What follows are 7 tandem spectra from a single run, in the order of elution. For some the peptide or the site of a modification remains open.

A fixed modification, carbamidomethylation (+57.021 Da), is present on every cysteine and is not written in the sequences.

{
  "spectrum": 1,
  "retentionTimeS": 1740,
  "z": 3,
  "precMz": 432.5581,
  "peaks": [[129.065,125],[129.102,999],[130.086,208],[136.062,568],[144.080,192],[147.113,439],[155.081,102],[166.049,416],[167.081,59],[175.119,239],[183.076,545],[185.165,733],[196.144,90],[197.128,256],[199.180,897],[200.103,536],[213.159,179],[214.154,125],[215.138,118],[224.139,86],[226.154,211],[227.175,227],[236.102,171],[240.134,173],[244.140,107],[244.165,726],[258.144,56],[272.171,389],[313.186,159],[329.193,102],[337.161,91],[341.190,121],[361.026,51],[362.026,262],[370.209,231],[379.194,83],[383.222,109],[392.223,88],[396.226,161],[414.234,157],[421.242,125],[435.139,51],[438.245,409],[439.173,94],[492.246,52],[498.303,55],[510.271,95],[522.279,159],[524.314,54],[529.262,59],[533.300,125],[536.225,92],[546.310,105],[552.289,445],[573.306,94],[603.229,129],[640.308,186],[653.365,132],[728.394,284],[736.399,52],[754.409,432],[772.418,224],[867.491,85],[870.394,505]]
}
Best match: AQIITEKTS[Phospho]PK (85%); alternatively AQIITEKT[Phospho]SPK (15%)
Same sequence; the site is what is uncertain.
Monoisotopic mass: 1294.6534 Da | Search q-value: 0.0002 | Protein's organism: Mus musculus
Fragment ions, assuming the first: 147.113 (y1) | 244.165 (y2) | 640.308 (y5) | 870.394 (y7) | 492.246 (y8 2+) | 200.103 (b2) | 313.186 (b3) | 129.102 (y1-H2O) | 130.086 (y1-NH3) | 226.154 (y2-H2O) | 414.234 (y4-H3PO4) | 772.418 (y7-H3PO4) | 183.076 (b2-NH3) | 867.491 (b8-H2O)

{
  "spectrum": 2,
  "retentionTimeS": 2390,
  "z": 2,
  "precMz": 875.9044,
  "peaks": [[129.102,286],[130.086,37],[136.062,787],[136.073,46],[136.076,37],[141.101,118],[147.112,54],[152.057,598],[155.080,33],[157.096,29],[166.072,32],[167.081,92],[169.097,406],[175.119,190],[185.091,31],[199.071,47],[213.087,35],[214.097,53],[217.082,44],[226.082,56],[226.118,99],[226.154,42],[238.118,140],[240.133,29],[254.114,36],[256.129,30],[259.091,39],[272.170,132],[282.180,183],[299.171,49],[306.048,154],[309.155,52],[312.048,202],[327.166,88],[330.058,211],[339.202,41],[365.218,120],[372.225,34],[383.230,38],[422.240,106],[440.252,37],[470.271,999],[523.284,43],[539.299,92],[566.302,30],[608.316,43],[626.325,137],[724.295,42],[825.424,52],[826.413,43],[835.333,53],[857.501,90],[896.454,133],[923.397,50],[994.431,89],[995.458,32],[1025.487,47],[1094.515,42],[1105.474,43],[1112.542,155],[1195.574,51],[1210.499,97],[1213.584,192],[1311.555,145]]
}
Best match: GTPALTSEAAQSS[Phospho]PPTR (95%)
Monoisotopic mass: 1749.7935 Da | Protein's organism: Mus musculus
Fragment ions: 175.119 (y1) | 470.271 (y4) | 724.295 (y6) | 923.397 (y8) | 994.431 (y9) | 1210.499 (y11) | 1311.555 (y12) | 256.129 (b3) | 327.166 (b4) | 440.252 (b5) | 539.299 (y5-H3PO4) | 626.325 (y6-H3PO4) | 835.333 (y7-NH3) | 825.424 (y8-H3PO4) | 896.454 (y9-H3PO4) | 1105.474 (y10-H2O) | 1112.542 (y11-H3PO4) | 1213.584 (y12-H3PO4) | 238.118 (b3-H2O) | 309.155 (b4-H2O) | 422.240 (b5-H2O) | 523.284 (b6-H2O) | 299.171 (a4) | 282.180 (internal PAL) | 383.230 (internal TPAL)

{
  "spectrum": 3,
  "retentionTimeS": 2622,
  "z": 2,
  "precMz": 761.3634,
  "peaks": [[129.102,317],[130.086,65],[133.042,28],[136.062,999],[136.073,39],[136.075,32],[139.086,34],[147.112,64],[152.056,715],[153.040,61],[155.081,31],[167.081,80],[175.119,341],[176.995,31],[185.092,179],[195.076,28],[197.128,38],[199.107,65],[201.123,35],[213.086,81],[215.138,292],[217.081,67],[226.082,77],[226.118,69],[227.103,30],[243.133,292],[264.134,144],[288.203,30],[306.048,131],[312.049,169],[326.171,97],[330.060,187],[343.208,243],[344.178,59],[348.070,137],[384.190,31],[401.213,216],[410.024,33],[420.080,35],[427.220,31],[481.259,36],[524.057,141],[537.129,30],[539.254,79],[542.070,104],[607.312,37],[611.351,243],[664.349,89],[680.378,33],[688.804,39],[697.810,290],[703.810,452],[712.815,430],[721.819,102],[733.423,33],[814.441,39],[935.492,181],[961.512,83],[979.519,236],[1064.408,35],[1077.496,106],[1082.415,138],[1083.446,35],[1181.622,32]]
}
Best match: LETTPTTS[Phospho]PLPER (90%)
Monoisotopic mass: 1520.7124 Da | Protein's organism: Mus musculus
Fragment ions: 175.119 (y1) | 401.213 (y3) | 611.351 (y5) | 1077.496 (y9) | 539.254 (y9 2+) | 243.133 (b2) | 344.178 (b3) | 384.190 (y3-NH3) | 680.378 (y6-H3PO4) | 979.519 (y9-H3PO4) | 1181.622 (y11-H3PO4) | 326.171 (b3-H2O) | 427.220 (b4-H2O) | 215.138 (a2)

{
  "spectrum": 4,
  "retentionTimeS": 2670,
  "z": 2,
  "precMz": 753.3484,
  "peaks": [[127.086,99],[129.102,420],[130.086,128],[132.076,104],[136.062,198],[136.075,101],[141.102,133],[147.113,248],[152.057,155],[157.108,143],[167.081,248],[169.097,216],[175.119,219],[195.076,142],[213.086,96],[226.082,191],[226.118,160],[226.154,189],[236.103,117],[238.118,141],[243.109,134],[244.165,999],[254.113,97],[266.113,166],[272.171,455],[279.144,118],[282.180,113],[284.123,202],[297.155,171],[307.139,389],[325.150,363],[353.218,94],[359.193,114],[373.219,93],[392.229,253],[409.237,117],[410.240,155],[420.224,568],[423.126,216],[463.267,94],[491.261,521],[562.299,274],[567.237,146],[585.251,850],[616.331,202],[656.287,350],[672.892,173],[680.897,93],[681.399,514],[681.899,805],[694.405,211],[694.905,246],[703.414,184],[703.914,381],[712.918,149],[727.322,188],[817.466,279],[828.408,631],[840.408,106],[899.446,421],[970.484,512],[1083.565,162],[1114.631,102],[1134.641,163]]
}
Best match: SS[Phospho]PALAAPDASVDPK (80%); alternatively S[Phospho]SPALAAPDASVDPK (15%)
Same sequence; the site is what is uncertain.
Protein's organism: Mus musculus
Fragment ions, assuming the first: 147.113 (y1) | 244.165 (y2) | 359.193 (y3) | 616.331 (y6) | 828.408 (y8) | 899.446 (y9) | 970.484 (y10) | 1083.565 (y11) | 423.126 (b4) | 129.102 (y1-H2O) | 130.086 (y1-NH3) | 226.154 (y2-H2O) | 254.113 (b3-H3PO4) | 325.150 (b4-H3PO4) | 282.180 (internal PAL) | 284.123 (internal APD) | 353.218 (internal PALA) | 585.251 (internal PDASVD)

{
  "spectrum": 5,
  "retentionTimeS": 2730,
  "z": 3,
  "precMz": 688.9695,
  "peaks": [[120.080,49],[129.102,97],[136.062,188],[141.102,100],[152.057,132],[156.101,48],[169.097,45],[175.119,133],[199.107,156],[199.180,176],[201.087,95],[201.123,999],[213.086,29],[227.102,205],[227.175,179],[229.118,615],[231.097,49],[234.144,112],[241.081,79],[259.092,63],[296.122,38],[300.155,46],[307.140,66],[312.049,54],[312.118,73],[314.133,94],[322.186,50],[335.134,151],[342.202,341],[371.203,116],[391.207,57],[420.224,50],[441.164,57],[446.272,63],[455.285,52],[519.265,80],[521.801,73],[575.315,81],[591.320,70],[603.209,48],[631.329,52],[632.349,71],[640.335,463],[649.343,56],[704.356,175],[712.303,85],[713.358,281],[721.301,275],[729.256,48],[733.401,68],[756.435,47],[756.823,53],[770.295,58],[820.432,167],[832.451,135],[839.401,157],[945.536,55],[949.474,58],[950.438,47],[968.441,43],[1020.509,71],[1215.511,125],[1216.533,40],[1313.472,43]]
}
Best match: DIILAPESCEGS[Phospho]PSSAHSK (98%)
Monoisotopic mass: 2063.8871 Da | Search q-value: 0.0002
Fragment ions: 234.144 (y2) | 371.203 (y3) | 713.358 (y7) | 1313.472 (y12) | 770.295 (y14 2+) | 229.118 (b2) | 342.202 (b3) | 455.285 (b4) | 129.102 (y1-H2O) | 839.401 (y9-H3PO4) | 968.441 (y10-H3PO4) | 1215.511 (y12-H3PO4) | 721.301 (y14-H3PO4 2+) | 756.823 (y15-H3PO4 2+) | 201.123 (a2) | 141.102 (internal AP-CO) | 169.097 (internal AP) | 199.107 (internal PE-CO) | 199.180 (internal II-CO) | 227.102 (internal PE) | 227.175 (internal II) | 296.122 (internal PES-H2O) | 314.133 (internal PES) | 603.209 (internal PESCE)

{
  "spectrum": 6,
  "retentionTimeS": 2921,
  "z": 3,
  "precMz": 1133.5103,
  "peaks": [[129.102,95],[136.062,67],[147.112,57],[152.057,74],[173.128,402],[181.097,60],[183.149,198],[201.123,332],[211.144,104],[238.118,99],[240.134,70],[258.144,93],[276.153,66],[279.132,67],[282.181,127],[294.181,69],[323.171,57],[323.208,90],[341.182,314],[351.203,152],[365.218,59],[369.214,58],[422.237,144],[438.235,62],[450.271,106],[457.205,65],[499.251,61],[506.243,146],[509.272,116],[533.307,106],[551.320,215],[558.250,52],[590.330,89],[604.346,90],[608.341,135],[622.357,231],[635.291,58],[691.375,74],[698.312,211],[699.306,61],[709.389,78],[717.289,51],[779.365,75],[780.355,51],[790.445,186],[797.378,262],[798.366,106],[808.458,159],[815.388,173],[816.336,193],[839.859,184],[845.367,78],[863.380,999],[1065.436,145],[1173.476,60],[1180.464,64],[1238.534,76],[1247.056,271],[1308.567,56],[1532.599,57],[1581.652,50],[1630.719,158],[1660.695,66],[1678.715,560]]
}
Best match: TVGT[Phospho]PIASVPGSTNTGTVPGSEKDSDPMETEEK (60%); alternatively TVGTPIAS[Phospho]VPGSTNTGTVPGSEKDSDPMETEEK (25%); alternatively T[Phospho]VGTPIASVPGSTNTGTVPGSEKDSDPMETEEK (10%)
Same sequence; the site is what is uncertain.
Protein's organism: Mus musculus
Fragment ions, assuming the first: 147.112 (y1) | 276.153 (y2) | 506.243 (y4) | 635.291 (y5) | 863.380 (y7) | 1065.436 (y9) | 1180.464 (y10) | 1308.567 (y11) | 1581.652 (y14) | 1678.715 (y15) | 839.859 (y15 2+) | 1247.056 (y24 2+) | 201.123 (b2) | 258.144 (b3) | 129.102 (y1-H2O) | 845.367 (y7-H2O) | 1660.695 (y15-H2O) | 1238.534 (y24-NH3 2+) | 240.134 (b3-H2O) | 341.182 (b4-H3PO4) | 438.235 (b5-H3PO4) | 551.320 (b6-H3PO4) | 622.357 (b7-H3PO4) | 709.389 (b8-H3PO4) | 808.458 (b9-H3PO4) | 173.128 (a2) | 183.149 (internal PI-CO) | 211.144 (internal PI) | 282.181 (internal PIA) | 369.214 (internal PIAS) | 457.205 (internal PGSTN) | 499.251 (internal PGSEK) | 558.250 (internal PGSTNT)

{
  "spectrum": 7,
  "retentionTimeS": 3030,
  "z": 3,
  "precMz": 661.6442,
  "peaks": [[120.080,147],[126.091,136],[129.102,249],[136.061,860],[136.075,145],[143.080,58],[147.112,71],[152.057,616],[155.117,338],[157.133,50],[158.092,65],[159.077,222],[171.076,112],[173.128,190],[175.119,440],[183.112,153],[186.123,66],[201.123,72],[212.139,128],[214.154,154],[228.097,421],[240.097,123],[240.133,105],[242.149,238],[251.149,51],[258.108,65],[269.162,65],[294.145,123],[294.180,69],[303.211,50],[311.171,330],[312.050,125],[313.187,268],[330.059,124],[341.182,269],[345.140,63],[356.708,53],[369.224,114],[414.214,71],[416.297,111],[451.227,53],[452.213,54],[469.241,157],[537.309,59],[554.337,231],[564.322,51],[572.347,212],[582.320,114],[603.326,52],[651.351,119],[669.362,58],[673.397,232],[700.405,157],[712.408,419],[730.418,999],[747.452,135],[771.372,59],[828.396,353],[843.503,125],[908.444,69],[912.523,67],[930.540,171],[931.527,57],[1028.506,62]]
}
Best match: TGS[Phospho]LQLSSTSIGTSS[Phospho]LKR (55%); alternatively TGS[Phospho]LQLSSTSIGTS[Phospho]SLKR (35%)
Same sequence; the site is what is uncertain.
Protein's organism: Mus musculus
Fragment ions, assuming the first: 175.119 (y1) | 303.211 (y2) | 416.297 (y3) | 771.372 (y6) | 828.396 (y7) | 1028.506 (y9) | 159.077 (b2) | 158.092 (y1-NH3) | 572.347 (y5-H3PO4) | 673.397 (y6-H3PO4) | 730.418 (y7-H3PO4) | 843.503 (y8-H3PO4) | 930.540 (y9-H3PO4) | 603.326 (y12-H3PO4 2+) | 228.097 (b3-H3PO4) | 341.182 (b4-H3PO4) | 469.241 (b5-H3PO4) | 582.320 (b6-H3PO4) | 669.362 (b7-H3PO4)

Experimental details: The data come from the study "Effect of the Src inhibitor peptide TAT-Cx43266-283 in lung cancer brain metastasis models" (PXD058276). Origin (species): Mus musculus. Lysis in 8 M urea/HEPES with phosphatase inhibitors, reduction with DTT, alkylation with iodoacetamide, immobilized trypsin digestion, AssayMAP Bravo desalting and TiO2 phosphopeptide enrichment; LC-MS/MS on a Q Exactive. Sample details: extract: phosphopeptides (titanium dioxide enrichment). Protein cleavage by trypsin. What were the spectra measured on? Q Exactive.